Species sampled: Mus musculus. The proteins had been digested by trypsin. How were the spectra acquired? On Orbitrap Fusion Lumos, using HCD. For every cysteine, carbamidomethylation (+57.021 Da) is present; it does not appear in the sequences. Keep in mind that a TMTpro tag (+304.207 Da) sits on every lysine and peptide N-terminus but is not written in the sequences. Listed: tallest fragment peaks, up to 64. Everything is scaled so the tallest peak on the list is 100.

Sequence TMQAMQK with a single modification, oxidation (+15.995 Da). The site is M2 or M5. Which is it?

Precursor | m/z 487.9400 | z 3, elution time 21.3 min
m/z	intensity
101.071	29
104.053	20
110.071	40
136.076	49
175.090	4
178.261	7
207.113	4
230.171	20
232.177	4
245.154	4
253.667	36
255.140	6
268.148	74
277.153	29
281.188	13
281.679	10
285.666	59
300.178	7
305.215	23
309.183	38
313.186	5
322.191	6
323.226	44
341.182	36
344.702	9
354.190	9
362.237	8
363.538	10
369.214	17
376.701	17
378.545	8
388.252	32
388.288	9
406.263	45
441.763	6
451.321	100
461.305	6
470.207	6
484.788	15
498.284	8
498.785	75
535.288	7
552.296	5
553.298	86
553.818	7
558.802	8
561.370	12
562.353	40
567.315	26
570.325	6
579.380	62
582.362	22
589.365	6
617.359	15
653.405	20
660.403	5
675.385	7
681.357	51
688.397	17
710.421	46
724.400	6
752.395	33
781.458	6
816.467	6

The site is M2, and the peptide is written TM[+15.9949]QAMQK. M2 fits b2 at 553.298, b3 at 681.357 and y3 at 710.421; the alternative, M5, fails to.

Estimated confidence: near certain
Peaks accounted for: Imm-Q at 101.071; Imm-M at 104.053; y2-NH3²⁺ at 281.679; tag ion at 305.215; b1 at 406.263; y1 at 451.321; b2-H2O at 535.288; b2 at 553.298; y2-H2O at 561.370; y2-NH3 at 562.353; y2 at 579.380; b3-CH4SO at 617.359; b3 at 681.357; b4-CH4SO at 688.397; y3 at 710.421; a4 at 724.400; b4 at 752.395; y4 at 781.458